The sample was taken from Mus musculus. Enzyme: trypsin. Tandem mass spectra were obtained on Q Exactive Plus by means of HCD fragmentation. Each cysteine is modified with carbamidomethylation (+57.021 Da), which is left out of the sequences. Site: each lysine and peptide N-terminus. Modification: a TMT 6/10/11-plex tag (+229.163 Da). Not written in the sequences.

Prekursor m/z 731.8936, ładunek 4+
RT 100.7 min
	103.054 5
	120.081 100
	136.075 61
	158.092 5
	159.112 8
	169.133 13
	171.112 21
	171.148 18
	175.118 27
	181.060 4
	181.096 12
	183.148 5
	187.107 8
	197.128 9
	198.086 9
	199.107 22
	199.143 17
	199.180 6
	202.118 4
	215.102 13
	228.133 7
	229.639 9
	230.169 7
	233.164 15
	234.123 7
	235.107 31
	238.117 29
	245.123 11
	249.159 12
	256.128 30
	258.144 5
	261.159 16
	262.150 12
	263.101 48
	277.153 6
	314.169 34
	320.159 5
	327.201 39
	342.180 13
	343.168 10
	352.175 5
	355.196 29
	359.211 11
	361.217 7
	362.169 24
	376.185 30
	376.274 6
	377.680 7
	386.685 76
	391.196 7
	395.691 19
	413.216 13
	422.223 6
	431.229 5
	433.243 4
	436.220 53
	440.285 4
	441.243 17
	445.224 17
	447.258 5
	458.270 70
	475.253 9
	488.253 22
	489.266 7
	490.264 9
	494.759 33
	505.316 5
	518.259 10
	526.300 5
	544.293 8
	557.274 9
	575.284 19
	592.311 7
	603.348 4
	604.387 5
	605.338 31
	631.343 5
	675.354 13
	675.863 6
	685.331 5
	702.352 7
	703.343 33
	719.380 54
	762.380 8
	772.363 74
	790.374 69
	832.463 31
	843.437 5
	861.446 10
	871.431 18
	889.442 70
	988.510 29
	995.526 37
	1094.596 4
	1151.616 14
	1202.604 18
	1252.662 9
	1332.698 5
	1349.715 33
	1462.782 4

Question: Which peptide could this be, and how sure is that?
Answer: EESQSVVVDFLLPTGVYLNFPVSR
Probability: 0.99

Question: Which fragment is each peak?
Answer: 175.118 y(1)+, 262.150 y(2)+, 361.217 y(3)+, 458.270 y(4)+, 229.639 y(4)++, 605.338 y(5)+, 719.380 y(6)+, 832.463 y(7)+, 995.526 y(8)+, 1094.596 y(9)+, 1151.616 y(10)+, 1252.662 y(11)+, 1349.715 y(12)+, 359.211 b(1)+, 488.253 b(2)+, 575.284 b(3)+, 703.343 b(4)+, 790.374 b(5)+, 889.442 b(6)+, 988.510 b(7)+, 1202.604 b(9)+, 158.092 y(1)-NH3+, 245.123 y(2)-NH3+, 441.243 y(4)-NH3+, 702.352 y(6)-NH3+, 489.266 y(8)-H2O++, 1332.698 y(12)-NH3+, 557.274 b(3)-H2O+, 685.331 b(4)-H2O+, 772.363 b(5)-H2O+, 871.431 b(6)-H2O+, 762.380 a(5)+, 861.446 a(6)+, 1462.782 parent++, 159.112 int. SV-CO, 169.133 int. PV-CO, 171.112 int. PT-CO, 171.148 int. VV-CO, 181.096 int. PT-H2O, 187.107 int. SV, 197.128 int. PV, 199.107 int. PT, 199.143 int. VV, 215.102 int. VD, 228.133 int. LN, 233.164 int. FL-CO, 235.107 int. DF-CO, 238.117 int. PTG-H2O, 249.159 int. YL-CO, 256.128 int. PTG, 258.144 int. TGV, 261.159 int. FL, 263.101 int. DF, 277.153 int. YL, 314.169 int. VVD, 320.159 int. GVY, 355.196 int. PTGV, 362.169 int. VDF, 376.185 int. DFL, 391.196 int. YLN, 431.229 int. FPVS, 433.243 int. GVYL, 475.253 int. VDFL, 490.264 int. VYLN, 518.259 int. PTGVY, 631.343 int. PTGVYL, 120.081 imm. F, 136.075 imm. Y, 230.169 whole tag